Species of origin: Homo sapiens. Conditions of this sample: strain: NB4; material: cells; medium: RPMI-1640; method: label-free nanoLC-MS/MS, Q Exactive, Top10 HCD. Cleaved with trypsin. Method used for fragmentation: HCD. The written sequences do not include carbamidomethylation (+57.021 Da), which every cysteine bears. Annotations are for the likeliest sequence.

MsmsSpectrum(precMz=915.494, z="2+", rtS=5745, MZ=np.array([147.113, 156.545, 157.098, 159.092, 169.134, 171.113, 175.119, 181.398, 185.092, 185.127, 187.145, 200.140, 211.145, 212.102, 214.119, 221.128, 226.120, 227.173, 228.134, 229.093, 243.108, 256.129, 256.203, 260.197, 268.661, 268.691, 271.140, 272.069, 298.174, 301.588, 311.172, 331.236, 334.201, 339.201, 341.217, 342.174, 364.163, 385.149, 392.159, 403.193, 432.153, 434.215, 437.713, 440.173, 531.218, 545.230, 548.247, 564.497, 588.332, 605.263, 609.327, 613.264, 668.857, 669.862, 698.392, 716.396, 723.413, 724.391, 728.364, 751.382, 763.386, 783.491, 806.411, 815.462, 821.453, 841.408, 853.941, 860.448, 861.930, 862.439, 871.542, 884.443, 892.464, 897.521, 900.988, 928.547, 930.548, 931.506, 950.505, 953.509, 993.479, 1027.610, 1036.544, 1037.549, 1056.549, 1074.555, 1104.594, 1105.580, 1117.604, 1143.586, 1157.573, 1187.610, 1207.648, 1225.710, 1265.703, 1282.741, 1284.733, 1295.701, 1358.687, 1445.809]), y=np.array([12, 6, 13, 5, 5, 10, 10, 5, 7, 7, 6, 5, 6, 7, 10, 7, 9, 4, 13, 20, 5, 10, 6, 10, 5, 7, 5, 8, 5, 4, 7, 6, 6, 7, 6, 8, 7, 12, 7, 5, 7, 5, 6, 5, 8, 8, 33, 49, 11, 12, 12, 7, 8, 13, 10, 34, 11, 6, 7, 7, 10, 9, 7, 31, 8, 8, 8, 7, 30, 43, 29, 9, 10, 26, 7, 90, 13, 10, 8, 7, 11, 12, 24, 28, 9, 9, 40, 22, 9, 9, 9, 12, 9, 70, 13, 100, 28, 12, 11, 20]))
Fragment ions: y1+ = 147.113 | b1+ = 157.098 | b2+ = 214.119 | internal-GGN = 229.093 | internal-GPT = 256.129 | y2+ = 260.197 | b3+ = 271.140 | y3+ = 331.236 | internal-LVQ = 341.217 | internal-GGNY = 392.159 | b5-NH3+ = 531.218 | b5+ = 548.247 | y5+ = 588.332 | b6+ = 605.263 | y6-H2O+ = 698.392 | y6+ = 716.396 | y13++ = 723.413 | y7+ = 815.462 | y8+ = 928.547 | y9+ = 1027.610 | y11+ = 1225.710 | y12-NH3+ = 1265.703 | y12+ = 1282.741 | y13+ = 1445.809
Match: (+43.01)-LGGNYGPTVLVQQEALK [99%]
PTMs: carbamylation on the N-terminus; Chemical formula: C81H132N22O26; Share of listed intensity explained: 40%; Protein's organism: Homo sapiens; Stretches of unproven order: P7-T8, Q13-E14